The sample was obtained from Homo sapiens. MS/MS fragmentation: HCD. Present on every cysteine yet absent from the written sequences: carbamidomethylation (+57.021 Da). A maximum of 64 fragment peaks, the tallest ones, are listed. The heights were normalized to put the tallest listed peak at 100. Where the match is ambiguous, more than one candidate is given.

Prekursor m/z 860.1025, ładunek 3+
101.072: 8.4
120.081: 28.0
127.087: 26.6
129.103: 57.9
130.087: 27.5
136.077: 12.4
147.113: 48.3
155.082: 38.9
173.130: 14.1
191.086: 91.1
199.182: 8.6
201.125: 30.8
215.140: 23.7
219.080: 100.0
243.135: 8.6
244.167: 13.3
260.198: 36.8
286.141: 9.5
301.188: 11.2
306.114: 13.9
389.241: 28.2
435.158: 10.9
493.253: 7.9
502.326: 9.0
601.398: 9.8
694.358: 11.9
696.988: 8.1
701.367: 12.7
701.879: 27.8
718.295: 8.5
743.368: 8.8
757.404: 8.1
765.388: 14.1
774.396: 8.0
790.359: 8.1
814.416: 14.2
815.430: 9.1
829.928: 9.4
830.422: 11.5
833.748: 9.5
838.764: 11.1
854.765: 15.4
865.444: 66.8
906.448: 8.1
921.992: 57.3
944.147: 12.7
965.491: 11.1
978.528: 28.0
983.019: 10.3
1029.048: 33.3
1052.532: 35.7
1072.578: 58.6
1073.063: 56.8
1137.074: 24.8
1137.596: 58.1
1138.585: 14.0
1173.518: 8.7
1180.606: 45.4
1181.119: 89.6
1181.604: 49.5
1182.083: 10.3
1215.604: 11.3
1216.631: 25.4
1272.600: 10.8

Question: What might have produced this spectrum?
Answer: {"M(+15.99)ASESTLLAQEPREMTADVIELK": "confident, 99%"}

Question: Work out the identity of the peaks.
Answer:
219.080,b2
191.086,a2
865.444,y15++
1072.578,y19++
129.103,y1-H2O
921.992,y16++
147.113,y1
1180.606,y21++
155.082,b2-CH4SO
260.198,y2
1029.048,y18++
389.241,y3
978.528,y17++
130.087,y1-NH3
1137.074,y20++
215.140,int TL
306.114,b3
701.367,y12++
830.422,y14++ 13C
838.764,p-CH4SO+++
435.158,b4
601.398,y5
286.141,int ADV
829.928,y14++
502.326,y4
243.135,int IE
718.295,b7-H2O
101.072,imm. Q

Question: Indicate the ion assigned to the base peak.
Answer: m/z 219.080 is due to b2, that is, the first 2 residues (MA), charge 1+.